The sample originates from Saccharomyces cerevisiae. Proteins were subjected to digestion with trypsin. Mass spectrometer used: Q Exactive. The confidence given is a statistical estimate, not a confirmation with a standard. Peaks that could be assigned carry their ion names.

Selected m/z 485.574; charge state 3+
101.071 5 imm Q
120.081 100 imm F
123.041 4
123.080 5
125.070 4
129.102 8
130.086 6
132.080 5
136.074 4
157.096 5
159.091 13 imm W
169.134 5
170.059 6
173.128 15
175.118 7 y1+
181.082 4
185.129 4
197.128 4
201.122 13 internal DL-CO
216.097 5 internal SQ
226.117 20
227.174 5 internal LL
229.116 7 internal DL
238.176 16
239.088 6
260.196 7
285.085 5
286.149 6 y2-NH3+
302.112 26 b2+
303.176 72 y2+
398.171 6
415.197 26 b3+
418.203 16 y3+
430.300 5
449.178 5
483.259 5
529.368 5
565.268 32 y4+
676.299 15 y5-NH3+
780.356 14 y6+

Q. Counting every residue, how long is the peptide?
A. Residues: 11.

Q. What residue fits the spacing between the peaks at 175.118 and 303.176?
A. For a gap of 128.058, the match is glutamine (Q), with residue mass 128.059.

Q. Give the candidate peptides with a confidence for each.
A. WDLLFSQFDQR (99%)